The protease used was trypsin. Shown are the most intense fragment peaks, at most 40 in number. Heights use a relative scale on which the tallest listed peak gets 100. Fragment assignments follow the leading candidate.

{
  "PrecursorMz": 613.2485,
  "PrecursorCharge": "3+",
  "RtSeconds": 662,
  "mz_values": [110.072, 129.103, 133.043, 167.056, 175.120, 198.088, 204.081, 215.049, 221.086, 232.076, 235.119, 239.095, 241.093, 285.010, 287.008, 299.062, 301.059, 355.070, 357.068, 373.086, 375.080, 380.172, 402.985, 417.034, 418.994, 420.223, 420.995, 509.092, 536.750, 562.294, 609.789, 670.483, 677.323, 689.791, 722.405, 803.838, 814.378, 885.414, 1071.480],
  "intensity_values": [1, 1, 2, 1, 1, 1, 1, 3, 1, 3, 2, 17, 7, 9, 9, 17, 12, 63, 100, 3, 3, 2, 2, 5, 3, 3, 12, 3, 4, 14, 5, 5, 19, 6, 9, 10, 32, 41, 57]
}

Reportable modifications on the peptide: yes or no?
Yes, record carbamidomethylation on C2 and carbamidomethylation on C7.

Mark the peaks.
y1 = 175.120, y4 = 420.223, y6 = 562.294, y7 = 677.323, y8 = 814.378, y9 = 885.414, y11 = 1071.480, y12++ = 609.789, y13++ = 689.791, y17++ = 803.838, b2 = 232.076, a2 = 204.081, H immonium = 110.072, C(cam) immonium = 133.043

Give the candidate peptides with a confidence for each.
AC[Carbamidomethyl]GGGGC[Carbamidomethyl]FGEAHDAASSAR (99%)